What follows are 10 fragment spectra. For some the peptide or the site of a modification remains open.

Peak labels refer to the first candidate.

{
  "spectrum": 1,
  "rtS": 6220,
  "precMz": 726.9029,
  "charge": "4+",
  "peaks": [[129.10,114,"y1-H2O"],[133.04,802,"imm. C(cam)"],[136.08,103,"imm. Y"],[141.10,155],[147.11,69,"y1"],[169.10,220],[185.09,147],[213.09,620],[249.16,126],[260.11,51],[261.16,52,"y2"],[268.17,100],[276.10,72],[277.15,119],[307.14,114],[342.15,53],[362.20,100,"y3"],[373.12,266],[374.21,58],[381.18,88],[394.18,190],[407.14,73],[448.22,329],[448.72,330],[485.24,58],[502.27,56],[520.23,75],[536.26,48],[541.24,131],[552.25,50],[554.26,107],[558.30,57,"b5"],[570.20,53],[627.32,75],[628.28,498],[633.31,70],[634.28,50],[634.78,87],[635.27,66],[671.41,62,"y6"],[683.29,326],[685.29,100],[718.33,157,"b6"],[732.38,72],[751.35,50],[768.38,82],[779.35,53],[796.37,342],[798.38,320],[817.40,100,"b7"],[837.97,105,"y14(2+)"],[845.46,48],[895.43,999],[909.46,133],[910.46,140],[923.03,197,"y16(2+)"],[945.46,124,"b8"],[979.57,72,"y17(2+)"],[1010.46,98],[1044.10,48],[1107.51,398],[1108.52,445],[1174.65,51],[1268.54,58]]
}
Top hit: VRSNTC[Carbamidomethyl]VQLGISLYRIEIEPLVTNK picked at isotope +2
Conf.: 90%

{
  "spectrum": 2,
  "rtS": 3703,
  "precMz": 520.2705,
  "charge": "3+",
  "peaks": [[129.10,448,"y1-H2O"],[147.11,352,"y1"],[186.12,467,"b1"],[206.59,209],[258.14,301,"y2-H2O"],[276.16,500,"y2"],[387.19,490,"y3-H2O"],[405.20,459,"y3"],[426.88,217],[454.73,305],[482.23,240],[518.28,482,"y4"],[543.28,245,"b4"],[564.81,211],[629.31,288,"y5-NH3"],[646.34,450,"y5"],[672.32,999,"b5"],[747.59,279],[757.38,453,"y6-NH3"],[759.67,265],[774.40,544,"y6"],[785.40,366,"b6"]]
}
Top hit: [Carbamidomethyl]-KLEDELQQIEEK
Conf.: 80%
Close rivals: K[Carbamidomethyl]LEDELQQIEEK, probability 5%
The doubt is over which residue is modified.

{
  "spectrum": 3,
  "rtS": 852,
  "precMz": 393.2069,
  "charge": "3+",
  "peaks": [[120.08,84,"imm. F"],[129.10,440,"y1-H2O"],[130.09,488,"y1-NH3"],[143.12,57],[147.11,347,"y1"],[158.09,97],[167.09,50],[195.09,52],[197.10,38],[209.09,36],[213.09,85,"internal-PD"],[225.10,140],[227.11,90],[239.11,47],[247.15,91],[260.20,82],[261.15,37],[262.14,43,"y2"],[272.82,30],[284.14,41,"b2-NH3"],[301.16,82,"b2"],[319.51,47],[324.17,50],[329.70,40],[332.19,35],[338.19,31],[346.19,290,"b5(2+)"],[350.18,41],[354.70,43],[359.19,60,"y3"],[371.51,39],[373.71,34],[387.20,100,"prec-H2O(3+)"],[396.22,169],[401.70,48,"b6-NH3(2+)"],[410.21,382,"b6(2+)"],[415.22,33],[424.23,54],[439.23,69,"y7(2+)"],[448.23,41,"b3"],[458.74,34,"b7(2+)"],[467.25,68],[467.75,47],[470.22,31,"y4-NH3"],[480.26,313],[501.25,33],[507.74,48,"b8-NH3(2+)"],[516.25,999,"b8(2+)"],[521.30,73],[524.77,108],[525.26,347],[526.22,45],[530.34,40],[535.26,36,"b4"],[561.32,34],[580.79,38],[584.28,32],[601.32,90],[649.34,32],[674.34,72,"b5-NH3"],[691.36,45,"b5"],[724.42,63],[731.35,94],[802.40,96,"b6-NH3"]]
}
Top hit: [Carbamidomethyl]-SRFSRQPDK
Conf.: 75%

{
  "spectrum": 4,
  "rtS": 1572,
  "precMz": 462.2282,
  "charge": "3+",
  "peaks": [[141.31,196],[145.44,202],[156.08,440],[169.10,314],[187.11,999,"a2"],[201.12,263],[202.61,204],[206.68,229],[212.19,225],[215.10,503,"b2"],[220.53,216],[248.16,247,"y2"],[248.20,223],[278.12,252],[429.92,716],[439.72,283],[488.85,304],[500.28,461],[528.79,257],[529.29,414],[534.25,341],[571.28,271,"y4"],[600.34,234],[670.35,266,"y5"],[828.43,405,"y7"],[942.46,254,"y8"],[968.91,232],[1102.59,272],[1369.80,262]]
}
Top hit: VDVENGTVEH[Carbamidomethyl]TK
Conf.: 60%
Close rivals: VDVENGTVE[Carbamidomethyl]HTK, probability 15%
The doubt is over which residue is modified.

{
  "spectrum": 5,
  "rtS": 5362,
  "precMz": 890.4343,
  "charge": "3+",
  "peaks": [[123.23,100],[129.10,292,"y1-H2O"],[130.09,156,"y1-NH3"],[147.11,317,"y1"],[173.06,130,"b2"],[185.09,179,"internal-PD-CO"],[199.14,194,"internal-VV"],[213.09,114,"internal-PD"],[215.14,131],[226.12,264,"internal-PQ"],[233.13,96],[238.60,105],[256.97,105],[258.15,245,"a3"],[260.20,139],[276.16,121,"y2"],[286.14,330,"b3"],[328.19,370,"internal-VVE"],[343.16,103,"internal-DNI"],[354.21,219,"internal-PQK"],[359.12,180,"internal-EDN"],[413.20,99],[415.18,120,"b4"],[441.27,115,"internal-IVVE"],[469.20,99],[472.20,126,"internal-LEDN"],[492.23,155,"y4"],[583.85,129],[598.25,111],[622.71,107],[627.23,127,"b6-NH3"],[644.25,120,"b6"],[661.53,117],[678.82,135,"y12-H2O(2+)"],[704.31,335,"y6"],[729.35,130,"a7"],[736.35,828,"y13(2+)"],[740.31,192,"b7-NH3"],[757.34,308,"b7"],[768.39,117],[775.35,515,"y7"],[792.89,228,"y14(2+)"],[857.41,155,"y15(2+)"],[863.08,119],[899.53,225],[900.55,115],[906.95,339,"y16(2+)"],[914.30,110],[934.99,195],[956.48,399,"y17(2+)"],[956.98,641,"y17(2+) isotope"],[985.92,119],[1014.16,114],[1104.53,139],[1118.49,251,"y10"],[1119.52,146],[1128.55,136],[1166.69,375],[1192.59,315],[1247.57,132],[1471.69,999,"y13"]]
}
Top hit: DGLEDNIVVEIPQKVEDAPDSEEK picked at isotope +1
Conf.: 99%

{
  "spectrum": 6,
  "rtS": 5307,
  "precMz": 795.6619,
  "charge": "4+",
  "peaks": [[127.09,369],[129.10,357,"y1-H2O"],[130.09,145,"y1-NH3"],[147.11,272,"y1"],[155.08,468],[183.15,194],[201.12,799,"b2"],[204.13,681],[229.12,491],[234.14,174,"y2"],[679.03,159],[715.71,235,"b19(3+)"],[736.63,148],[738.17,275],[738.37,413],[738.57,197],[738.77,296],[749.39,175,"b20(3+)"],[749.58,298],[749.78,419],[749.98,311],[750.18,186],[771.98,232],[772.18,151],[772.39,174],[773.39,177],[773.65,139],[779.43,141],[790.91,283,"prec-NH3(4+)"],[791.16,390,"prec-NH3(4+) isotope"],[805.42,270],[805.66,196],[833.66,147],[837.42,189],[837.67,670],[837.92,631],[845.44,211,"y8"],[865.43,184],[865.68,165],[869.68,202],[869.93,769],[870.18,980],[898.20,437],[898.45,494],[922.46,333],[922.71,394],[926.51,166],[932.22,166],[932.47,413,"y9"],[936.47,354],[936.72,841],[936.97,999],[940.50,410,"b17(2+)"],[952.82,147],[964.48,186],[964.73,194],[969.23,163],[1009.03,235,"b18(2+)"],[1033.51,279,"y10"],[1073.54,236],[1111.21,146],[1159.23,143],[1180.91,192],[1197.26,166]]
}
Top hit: VTYGRTTLRDAINFISAHQTSPNEVTASK picked at isotope +2
Conf.: 65%
Close rivals: VTYGRTTLRDAINFISAHQ[Deamidated]TSPNEVTASK picked at isotope +1, probability 15%; VTYGRTTLRDAIN[Deamidated]FISAHQTSPNEVTASK picked at isotope +1, probability 10%
Either deamidation, or the instrument picked a heavier isotope.

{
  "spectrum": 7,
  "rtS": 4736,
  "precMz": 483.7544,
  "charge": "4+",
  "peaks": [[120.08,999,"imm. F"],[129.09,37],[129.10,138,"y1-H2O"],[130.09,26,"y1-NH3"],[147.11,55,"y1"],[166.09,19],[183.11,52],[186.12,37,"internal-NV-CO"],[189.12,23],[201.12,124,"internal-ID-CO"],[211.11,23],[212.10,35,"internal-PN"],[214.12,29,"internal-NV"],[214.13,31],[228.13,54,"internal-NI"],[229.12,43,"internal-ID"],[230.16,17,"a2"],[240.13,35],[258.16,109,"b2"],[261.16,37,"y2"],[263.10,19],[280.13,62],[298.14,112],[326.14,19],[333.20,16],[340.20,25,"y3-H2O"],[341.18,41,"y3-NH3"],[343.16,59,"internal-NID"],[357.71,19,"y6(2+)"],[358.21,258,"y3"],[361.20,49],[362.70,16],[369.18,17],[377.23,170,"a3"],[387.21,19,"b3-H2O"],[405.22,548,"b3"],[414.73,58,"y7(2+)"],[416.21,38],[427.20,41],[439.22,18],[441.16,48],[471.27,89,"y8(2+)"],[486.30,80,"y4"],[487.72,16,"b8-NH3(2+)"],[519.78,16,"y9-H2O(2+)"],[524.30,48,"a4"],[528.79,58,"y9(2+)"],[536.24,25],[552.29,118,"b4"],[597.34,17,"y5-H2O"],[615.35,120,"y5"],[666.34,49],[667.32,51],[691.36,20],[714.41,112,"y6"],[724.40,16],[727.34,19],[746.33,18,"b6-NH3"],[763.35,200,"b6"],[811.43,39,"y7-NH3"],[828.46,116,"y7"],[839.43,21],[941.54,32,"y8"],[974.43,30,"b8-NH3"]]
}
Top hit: RTFFD[Dehydrated]NIDLNVEKPNK
Conf.: 60%

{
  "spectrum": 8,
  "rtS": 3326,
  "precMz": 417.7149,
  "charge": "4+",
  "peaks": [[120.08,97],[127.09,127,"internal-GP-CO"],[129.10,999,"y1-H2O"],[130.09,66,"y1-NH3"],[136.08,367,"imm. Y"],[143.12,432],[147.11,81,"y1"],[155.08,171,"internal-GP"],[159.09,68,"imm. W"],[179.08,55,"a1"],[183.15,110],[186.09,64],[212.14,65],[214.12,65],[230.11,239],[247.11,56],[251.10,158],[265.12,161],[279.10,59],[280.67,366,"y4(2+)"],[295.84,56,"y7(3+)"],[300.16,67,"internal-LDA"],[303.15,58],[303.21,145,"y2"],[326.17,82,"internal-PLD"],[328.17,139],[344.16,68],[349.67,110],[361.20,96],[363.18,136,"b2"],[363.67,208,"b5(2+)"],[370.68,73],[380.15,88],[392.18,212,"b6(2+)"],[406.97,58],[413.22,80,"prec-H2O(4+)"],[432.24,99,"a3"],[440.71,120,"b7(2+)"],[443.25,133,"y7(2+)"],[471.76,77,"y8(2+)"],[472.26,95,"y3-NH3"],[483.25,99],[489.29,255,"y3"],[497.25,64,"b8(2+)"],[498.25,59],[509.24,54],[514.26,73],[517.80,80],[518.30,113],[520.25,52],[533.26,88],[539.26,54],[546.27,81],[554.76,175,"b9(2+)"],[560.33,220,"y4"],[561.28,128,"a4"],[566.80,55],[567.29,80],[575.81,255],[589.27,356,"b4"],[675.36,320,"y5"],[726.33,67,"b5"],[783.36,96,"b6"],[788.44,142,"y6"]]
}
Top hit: [Carbamyl]-YRPEHGPLDAWRK
Conf.: 85%

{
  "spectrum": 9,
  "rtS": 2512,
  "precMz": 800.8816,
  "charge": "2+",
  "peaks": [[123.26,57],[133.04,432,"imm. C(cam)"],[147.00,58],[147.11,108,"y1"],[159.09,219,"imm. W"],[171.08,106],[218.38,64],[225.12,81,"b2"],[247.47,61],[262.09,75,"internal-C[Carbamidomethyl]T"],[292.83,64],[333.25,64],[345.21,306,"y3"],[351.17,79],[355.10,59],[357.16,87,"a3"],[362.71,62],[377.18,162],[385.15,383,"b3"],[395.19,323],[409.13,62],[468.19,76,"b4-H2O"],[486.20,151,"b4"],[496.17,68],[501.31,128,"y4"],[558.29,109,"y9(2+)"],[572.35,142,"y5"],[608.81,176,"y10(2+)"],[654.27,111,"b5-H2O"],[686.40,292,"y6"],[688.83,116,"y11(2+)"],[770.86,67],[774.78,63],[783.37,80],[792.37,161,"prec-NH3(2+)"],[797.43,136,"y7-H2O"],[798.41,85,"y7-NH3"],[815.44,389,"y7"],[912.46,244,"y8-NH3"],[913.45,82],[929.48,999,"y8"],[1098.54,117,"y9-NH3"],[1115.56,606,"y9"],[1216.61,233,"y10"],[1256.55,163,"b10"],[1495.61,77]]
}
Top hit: [Glu->pyro-Glu]-ELC[Carbamidomethyl]TWNENARPTK
Conf.: 75%

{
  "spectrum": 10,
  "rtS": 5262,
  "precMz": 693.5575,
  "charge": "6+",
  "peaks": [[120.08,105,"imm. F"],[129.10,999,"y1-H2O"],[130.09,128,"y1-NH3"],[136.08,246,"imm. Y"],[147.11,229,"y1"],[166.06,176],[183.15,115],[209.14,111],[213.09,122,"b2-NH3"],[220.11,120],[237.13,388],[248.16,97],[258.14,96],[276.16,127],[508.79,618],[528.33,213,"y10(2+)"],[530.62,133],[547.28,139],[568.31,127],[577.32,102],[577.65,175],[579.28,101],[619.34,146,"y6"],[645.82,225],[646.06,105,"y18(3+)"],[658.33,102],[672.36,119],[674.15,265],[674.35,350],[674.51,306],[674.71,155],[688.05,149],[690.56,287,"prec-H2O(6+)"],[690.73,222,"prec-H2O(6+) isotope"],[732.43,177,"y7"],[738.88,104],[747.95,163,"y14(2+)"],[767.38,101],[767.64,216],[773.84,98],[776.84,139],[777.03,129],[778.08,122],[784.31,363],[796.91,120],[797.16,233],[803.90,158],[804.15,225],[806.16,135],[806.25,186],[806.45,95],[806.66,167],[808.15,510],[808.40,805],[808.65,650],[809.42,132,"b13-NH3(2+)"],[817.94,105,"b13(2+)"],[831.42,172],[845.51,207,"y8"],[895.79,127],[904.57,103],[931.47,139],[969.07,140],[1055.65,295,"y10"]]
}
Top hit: QTFYRSEERKPVLLN[Deamidated]STAVEIAKPDVKPIILNSTLGK
Conf.: 30%
Close rivals: QTFYRSEERKPVLLNSTAVEIAKPDVKPIILNSTLGK picked at isotope +1, probability 30%
Either deamidation, or the instrument picked a heavier isotope.

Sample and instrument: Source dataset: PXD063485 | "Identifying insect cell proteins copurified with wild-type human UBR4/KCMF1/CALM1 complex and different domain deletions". The analysed material came from Trichoplusia ni. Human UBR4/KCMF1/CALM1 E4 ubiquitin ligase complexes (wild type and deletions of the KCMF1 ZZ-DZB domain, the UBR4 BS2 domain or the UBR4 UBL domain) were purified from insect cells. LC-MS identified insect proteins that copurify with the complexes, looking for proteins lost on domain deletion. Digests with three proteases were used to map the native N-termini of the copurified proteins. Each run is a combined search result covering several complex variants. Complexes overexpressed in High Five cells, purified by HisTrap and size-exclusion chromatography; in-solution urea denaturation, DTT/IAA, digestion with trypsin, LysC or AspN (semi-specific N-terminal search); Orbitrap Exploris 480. The sample: strain: High Five cells; material: purified recombinant human UBR4/KCMF1/CALM1 complex with copurified insect proteins; extract: HisTrap affinity and size-exclusion purification. Digestion of the proteins employed trypsin. Instrument: Orbitrap Exploris 480; fragmentation: HCD.